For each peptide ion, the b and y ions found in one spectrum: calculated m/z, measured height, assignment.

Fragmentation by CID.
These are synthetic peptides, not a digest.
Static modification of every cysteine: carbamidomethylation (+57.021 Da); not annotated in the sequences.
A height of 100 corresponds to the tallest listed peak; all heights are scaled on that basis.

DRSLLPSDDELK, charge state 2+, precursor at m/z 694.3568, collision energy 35
260.197 ... 21 <y2+>
272.135 ... 1 <b2+>
341.698 ... 1 <b6++>
359.167 ... 6 <b3+>
385.214 ... 3 <b7++>
442.727 ... 2 <b8++>
458.735 ... 10 <y8++>
500.241 ... 1 <b9++>
515.277 ... 2 <y9++>
564.762 ... 25 <b10++>
585.336 ... 4 <b5+>
621.304 ... 6 <b11++>
636.843 ... 21 <y11++>
682.388 ... 7 <b6+>
803.378 ... 1 <y7+>
916.462 ... 1 <y8+>
999.474 ... 2 <b9+>
1029.546 ... 10 <y9+>
1128.517 ... 100 <b10+>
1241.601 ... 2 <b11+>

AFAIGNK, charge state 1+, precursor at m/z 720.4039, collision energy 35
219.113 ... 17 <b2+>
261.156 ... 24 <y2+>
290.150 ... 64 <b3+>
318.177 ... 95 <y3+>
403.234 ... 20 <b4+>
431.261 ... 100 <y4+>
460.255 ... 13 <b5+>
502.298 ... 88 <y5+>
574.298 ... 27 <b6+>
649.367 ... 13 <y6+>

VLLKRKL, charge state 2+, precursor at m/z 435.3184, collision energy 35
213.160 ... 34 <b2+>
260.197 ... 3 <y2+>
272.700 ... 4 <y4++>
326.244 ... 3 <b3+>
329.242 ... 80 <y5++>
369.771 ... 98 <b6++>
385.784 ... 70 <y6++>
416.298 ... 16 <y3+>
544.393 ... 47 <y4+>
610.440 ... 3 <b5+>
657.477 ... 100 <y5+>
770.561 ... 5 <y6+>

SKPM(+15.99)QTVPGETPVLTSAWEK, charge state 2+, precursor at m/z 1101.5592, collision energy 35
462.235 ... 2 <y3+>
533.272 ... 1 <y4+>
620.304 ... 3 <y5+>
689.329 ... 2 <b6+>
707.864 ... 2 <y13++>
721.352 ... 4 <y6+>
788.397 ... 16 <b7+>
791.911 ... 1 <b15++>
834.436 ... 4 <y7+>
835.427 ... 1 <b16++>
871.952 ... 1 <y16++>
933.504 ... 1 <y8+>
945.469 ... 1 <y17++>
963.985 ... 1 <b18++>
993.996 ... 32 <y18++>
1028.506 ... 3 <b19++>
1030.557 ... 9 <y9+>
1058.043 ... 3 <y19++>
1071.514 ... 7 <b10+>
1131.604 ... 8 <y10+>
1172.562 ... 3 <b11+>
1260.647 ... 2 <y11+>
1269.614 ... 1 <b12+>
1317.668 ... 3 <y12+>
1368.683 ... 2 <b13+>
1414.721 ... 100 <y13+>
1481.767 ... 2 <b14+>
1513.790 ... 8 <y14+>
1582.815 ... 2 <b15+>
1614.837 ... 4 <y15+>
1740.884 ... 2 <b17+>
1742.896 ... 1 <y16+>

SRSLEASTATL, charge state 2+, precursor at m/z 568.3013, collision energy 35
233.150 ... 24 <y2+>
244.140 ... 1 <b2+>
304.187 ... 3 <y3+>
331.172 ... 2 <b3+>
366.188 ... 2 <b7++>
405.234 ... 5 <y4+>
416.712 ... 2 <b8++>
444.257 ... 5 <b4+>
452.230 ... 11 <b9++>
492.266 ... 9 <y5+>
502.754 ... 100 <b10++>
573.299 ... 2 <b5+>
644.336 ... 14 <b6+>
692.346 ... 2 <y7+>
731.368 ... 13 <b7+>
832.416 ... 11 <b8+>
892.462 ... 2 <y9+>
903.453 ... 48 <b9+>
1004.501 ... 5 <b10+>

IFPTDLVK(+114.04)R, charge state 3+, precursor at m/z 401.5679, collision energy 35
261.160 ... 19 <b2+>
315.208 ... 7 <y4++>
417.257 ... 4 <y2+>
471.772 ... 100 <y7++>
516.325 ... 2 <y3+>
545.306 ... 6 <y8++>
574.287 ... 2 <b5+>
687.371 ... 2 <b6+>